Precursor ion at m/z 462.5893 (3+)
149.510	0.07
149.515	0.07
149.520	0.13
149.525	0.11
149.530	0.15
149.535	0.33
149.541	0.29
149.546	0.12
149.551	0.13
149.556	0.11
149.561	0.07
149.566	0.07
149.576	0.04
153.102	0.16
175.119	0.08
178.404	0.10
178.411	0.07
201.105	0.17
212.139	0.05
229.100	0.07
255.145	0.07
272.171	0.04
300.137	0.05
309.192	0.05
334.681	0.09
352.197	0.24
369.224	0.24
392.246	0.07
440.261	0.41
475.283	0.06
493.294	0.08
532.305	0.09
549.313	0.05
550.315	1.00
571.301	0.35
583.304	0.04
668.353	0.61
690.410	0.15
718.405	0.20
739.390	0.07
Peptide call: [TMTpro]-STGPAPMAPPR (prob. 99%)
PTMs: a TMTpro tag on the N-terminus | Theoretical neutral mass: 1384.7458 Da | Matched intensity: 65% | Bonds covered: 10 of 10 | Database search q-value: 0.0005 | Organism: Homo sapiens | Neutral mass: 1384.746 Da | Order taken from the database: none
Fragment ions:
- y1, 175.119
- internal-PM-CO, 201.105
- internal-PM, 229.100
- y2-NH3, 255.145
- y2, 272.171
- internal-APM, 300.137
- y6^2+, 334.681
- y3-NH3, 352.197
- y3, 369.224
- b1, 392.246
- y4, 440.261
- b2-H2O, 475.283
- b2, 493.294
- b3-H2O, 532.305
- b3, 550.315
- y5, 571.301
- y6, 668.353
- a5, 690.410
- b5, 718.405
- y7, 739.390

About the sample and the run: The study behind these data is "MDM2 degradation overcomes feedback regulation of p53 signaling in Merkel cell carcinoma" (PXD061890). The sample originates from Homo sapiens. The digestion used trypsin. Note that the data were acquired on Orbitrap Fusion Lumos with HCD fragmentation.